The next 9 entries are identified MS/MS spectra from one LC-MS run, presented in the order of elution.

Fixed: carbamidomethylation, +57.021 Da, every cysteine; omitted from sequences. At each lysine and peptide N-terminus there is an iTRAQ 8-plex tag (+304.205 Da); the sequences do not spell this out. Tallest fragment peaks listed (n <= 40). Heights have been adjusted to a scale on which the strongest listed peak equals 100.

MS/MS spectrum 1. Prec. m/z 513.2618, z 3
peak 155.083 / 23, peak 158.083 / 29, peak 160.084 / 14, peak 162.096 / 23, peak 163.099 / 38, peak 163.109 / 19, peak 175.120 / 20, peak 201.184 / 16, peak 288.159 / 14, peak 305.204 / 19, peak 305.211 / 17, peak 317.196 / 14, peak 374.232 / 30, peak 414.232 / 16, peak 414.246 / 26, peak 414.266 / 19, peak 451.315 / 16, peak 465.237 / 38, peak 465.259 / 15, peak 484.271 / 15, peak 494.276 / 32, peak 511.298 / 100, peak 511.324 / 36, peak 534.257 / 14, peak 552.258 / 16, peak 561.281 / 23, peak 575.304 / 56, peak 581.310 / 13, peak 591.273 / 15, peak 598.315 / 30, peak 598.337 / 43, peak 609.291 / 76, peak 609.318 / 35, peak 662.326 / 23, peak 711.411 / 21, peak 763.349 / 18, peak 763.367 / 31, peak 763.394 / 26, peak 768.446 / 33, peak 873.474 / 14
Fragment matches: 175.120 is y1 | 305.211 is tag ion | 414.246 is y4-CH4SO | 465.237 is b1 | 511.298 is y5-CH4SO | 534.257 is b2-H2O | 575.304 is y5 | 581.310 is a3 | 609.291 is b3 | 662.326 is y6 | 711.411 is y7-CH4SO | 763.367 is b5
Putative IDs: {"CSGPGLSPGM(ox)VR": 0.98}

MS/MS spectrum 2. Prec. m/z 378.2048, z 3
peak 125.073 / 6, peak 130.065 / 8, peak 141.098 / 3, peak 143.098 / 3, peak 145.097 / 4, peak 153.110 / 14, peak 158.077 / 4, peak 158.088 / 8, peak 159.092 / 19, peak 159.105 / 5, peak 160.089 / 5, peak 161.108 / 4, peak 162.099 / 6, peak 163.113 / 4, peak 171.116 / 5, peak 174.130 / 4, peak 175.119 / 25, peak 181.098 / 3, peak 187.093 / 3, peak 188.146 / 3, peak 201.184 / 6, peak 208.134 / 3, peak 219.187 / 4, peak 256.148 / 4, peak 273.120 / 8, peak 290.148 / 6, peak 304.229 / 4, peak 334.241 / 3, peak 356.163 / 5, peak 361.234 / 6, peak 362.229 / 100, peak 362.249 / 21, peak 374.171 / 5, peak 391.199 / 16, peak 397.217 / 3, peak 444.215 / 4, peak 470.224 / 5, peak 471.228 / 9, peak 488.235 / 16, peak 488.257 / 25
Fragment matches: 159.092 is immonium W | 175.119 is y1 | 187.093 is y3-H2O 2+ | 273.120 is y2-NH3 | 290.148 is y2 | 334.241 is a1 | 362.229 is b1 | 374.171 is y3-NH3 | 391.199 is y3 | 471.228 is y4-NH3
Putative IDs: {"GPWPTDR": 0.95}

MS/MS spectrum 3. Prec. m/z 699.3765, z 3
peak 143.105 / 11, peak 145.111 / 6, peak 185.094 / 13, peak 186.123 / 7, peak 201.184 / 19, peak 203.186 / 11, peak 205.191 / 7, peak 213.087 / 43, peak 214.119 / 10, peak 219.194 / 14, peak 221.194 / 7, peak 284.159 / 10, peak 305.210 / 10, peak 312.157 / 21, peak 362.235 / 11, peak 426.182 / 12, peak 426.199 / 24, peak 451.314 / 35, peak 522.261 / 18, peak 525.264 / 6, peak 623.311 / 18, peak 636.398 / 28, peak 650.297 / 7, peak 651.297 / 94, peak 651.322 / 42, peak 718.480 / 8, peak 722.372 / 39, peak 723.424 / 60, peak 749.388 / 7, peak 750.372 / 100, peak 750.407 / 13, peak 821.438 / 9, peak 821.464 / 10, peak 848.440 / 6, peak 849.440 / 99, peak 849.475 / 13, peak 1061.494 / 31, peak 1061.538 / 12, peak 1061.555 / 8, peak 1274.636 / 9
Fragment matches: 186.123 is int. VN-CO | 213.087 is int. PD | 214.119 is int. VN | 305.210 is tag ion | 362.235 is b1 | 426.199 is int. PDVN | 451.314 is y1 | 522.261 is b2 | 525.264 is int. PDVNV | 623.311 is a3 | 636.398 is y3 | 651.297 is b3 | 723.424 is y4 | 750.372 is b4 | 849.440 is b5 | 1061.538 is b7 | 1274.636 is b9
Putative IDs: {"GCEVVPDVNVSGQK": 0.99}

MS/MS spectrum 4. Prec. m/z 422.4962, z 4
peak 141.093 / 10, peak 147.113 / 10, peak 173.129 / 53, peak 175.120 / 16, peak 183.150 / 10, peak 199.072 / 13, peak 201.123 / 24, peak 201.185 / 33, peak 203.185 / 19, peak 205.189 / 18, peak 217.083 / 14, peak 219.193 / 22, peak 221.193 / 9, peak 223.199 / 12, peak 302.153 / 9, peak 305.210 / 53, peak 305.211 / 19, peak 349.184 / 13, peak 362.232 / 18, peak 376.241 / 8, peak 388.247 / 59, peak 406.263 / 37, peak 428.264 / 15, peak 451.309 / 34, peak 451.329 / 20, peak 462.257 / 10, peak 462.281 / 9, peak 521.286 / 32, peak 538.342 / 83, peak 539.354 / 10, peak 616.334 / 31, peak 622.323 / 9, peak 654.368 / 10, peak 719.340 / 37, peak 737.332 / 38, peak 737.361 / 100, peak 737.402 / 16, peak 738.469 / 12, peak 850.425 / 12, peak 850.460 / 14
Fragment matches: 305.211 is tag ion | 406.263 is b1 | 451.309 is y1 | 521.286 is b2 | 538.342 is y2 | 622.323 is b3 | 719.340 is b4-H2O | 737.361 is b4 | 738.469 is y4 | 850.460 is b5
Putative IDs: {"TDTDLVSLSK": 0.99}

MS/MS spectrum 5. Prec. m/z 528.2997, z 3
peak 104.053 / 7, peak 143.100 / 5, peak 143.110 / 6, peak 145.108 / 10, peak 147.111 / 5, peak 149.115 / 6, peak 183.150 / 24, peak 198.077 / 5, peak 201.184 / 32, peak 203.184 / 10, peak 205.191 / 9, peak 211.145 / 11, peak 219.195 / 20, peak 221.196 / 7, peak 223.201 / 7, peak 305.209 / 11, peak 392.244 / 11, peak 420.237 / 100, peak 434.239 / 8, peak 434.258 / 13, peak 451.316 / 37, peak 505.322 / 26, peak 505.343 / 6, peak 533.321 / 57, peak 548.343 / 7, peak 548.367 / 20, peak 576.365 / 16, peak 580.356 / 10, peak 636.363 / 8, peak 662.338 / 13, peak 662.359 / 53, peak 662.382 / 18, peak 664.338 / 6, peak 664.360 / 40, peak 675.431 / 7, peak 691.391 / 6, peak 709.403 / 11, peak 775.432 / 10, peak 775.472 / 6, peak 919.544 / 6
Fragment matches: 104.053 is immonium M | 183.150 is int. PL-CO | 211.145 is int. PL | 305.209 is tag ion | 392.244 is a1 | 420.237 is b1 | 451.316 is y1 | 505.322 is a2 | 533.321 is b2 | 580.356 is y2 | 636.363 is a3 | 664.360 is b3 | 691.391 is y3-H2O | 709.403 is y3 | 919.544 is y5
Putative IDs: {"DLMPLEEK": 0.99}

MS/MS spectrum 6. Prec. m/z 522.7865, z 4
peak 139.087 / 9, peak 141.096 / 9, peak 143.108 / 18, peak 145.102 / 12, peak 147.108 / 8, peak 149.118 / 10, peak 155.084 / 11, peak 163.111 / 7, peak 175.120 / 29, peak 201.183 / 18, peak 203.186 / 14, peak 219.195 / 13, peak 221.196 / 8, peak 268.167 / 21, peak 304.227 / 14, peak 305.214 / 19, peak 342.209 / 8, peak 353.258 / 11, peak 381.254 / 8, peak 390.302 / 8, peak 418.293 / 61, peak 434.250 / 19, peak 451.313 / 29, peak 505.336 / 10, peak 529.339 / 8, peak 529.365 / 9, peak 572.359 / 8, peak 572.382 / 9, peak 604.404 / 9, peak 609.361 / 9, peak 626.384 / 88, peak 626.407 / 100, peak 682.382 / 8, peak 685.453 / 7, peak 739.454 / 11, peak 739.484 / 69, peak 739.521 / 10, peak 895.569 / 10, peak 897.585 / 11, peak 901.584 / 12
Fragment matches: 305.214 is tag ion | 451.313 is y1 | 505.336 is b2 | 604.404 is b3 | 682.382 is y3
Putative IDs: {"SIVTAEVSSMPACK": 0.90}

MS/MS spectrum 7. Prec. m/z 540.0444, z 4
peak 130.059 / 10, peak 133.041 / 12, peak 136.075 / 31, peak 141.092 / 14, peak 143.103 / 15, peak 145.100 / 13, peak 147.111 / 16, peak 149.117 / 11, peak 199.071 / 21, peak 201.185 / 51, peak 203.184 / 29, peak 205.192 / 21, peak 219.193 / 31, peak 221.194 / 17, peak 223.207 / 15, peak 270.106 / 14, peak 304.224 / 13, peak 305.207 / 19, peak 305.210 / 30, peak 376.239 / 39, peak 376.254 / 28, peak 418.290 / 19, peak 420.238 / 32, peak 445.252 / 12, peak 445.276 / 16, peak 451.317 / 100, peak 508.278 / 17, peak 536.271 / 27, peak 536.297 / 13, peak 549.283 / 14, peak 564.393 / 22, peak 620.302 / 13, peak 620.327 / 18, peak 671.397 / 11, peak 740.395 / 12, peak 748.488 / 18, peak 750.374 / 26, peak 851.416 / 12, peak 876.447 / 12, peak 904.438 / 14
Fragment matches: 133.041 is immonium C(cam) | 305.210 is tag ion | 376.254 is b1 | 451.317 is y1 | 508.278 is a2 | 536.271 is b2 | 564.393 is y2 | 748.488 is y4 | 750.374 is b4 | 851.416 is b5 | 904.438 is b6-H2O
Putative IDs: {"ACVDTALENMPSLK": 0.90}

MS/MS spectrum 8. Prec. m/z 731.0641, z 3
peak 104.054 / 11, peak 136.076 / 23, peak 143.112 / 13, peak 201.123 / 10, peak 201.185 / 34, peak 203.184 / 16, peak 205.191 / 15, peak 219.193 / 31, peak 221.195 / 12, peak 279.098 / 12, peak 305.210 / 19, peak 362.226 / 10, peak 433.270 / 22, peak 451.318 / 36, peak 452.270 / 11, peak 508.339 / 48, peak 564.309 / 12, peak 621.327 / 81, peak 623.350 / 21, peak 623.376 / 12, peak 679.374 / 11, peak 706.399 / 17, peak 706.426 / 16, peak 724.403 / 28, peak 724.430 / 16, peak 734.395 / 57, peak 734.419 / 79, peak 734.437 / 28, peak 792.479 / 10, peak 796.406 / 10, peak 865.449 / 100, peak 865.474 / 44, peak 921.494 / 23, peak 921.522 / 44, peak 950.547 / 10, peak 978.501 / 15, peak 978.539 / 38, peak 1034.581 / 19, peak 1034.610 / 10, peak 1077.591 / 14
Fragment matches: 104.054 is immonium M | 136.076 is immonium Y | 279.098 is int. YD | 305.210 is tag ion | 433.270 is b2 | 451.318 is y1 | 508.339 is y2 | 564.309 is b3 | 621.327 is b4 | 706.399 is y4-NH3 | 734.419 is b5 | 865.449 is b6 | 950.547 is a7 | 978.539 is b7 | 1077.591 is b8
Putative IDs: {"GAMGIMLVYDITNGK": 0.99}

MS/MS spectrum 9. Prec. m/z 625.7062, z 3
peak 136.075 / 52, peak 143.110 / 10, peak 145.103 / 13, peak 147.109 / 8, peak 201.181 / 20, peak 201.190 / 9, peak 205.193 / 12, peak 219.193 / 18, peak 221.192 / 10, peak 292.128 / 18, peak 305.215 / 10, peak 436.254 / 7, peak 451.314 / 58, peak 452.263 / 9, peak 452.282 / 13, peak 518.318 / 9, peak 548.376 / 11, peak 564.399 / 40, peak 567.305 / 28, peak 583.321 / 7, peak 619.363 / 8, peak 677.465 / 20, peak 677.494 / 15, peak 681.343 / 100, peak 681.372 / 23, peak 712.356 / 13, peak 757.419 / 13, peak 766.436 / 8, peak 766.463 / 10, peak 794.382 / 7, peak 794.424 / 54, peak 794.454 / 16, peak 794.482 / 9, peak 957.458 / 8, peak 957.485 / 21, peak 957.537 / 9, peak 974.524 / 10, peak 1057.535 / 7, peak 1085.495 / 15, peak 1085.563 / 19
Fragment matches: 136.075 is immonium Y | 292.128 is int. YQ | 451.314 is y1 | 452.282 is b1 | 564.399 is y2 | 567.305 is b2 | 677.494 is y3 | 681.343 is b3 | 766.436 is a4 | 794.424 is b4 | 957.485 is b5 | 1085.563 is b6
Putative IDs: {"FDNIYQILLK": 0.99}

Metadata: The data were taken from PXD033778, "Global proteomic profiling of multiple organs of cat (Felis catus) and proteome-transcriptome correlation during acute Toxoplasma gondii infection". The sample was obtained from Felis catus. Cats were orally infected with Toxoplasma gondii PRU cysts or given PBS, and six organs were harvested on day 7 post-infection. iTRAQ 8-plex proteomics compared infected and control cats in each organ. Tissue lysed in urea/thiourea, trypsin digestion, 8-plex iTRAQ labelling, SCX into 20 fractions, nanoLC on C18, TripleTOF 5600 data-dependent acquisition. Sample conditions: time: 7 days post-infection. Proteolytic enzyme: trypsin. Measured on TripleTOF 5600.